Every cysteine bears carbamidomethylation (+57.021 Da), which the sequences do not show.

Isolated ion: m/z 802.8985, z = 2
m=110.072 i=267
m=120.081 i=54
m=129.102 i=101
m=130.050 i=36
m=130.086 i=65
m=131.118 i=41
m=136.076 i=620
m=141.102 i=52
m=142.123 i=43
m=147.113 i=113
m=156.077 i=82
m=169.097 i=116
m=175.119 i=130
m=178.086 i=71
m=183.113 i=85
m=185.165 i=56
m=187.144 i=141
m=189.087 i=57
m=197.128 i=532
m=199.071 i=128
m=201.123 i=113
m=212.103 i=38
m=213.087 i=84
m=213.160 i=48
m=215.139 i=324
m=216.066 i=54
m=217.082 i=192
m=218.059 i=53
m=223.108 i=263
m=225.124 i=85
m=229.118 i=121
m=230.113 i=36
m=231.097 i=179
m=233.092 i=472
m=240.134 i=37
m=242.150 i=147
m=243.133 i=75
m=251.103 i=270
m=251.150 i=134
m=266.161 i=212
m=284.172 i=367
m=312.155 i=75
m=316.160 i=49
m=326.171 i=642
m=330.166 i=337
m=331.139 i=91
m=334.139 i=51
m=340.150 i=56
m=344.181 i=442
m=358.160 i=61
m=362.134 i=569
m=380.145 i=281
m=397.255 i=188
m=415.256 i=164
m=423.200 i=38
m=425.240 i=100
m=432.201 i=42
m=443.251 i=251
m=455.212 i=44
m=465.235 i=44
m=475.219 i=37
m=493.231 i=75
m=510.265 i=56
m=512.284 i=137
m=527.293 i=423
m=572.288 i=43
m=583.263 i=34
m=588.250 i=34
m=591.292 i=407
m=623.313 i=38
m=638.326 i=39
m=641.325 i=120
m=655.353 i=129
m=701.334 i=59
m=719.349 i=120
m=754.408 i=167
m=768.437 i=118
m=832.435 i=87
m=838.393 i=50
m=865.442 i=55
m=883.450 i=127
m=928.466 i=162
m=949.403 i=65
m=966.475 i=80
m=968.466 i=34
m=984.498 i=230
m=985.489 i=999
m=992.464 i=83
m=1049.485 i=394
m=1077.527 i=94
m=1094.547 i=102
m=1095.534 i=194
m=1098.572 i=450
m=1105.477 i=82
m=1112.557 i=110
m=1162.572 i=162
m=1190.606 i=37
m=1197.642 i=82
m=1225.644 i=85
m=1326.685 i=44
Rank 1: YSELQTELEDLHK, probability 0.90
Molecular formula: C70H109N17O26; Calculated mass: 1603.7730 Da; Order not shown by the fragments: Y1-S2
Identified fragments: y1 (147.113) | y2 (284.172) | y3 (397.255) | y4 (512.284) | y5 (641.325) | y6 (754.408) | y7 (883.450) | y8 (984.498) | y9 (1112.557) | y10 (1225.644) | b2 (251.103) | b3 (380.145) | b4 (493.231) | y1-H2O (129.102) | y1-NH3 (130.086) | y2-H2O (266.161) | y5-H2O (623.313) | y7-H2O (865.442) | y9-H2O (1094.547) | y9-NH3 (1095.534) | b2-H2O (233.092) | b3-H2O (362.134) | b4-H2O (475.219) | a2 (223.108) | a4 (465.235) | internal SEL-H2O (312.155) | internal TEL-H2O (326.171) | internal SEL (330.166) | internal LED-H2O (340.150) | internal TEL (344.181) | internal LED (358.160) | immonium H (110.072) | immonium Y (136.076)

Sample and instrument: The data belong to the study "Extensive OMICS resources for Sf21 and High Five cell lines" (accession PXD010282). The study's record names Spodoptera frugiperda and Trichoplusia ni. Conditions of this sample: strain: Sf21; material: cells; extract: tryptic peptides, high pH reversed-phase prefractionated; method: MaxQuant Andromeda peak list, HCD FTMS. Protease: trypsin. The software merged each recognised isotope cluster into one peak at charge 1.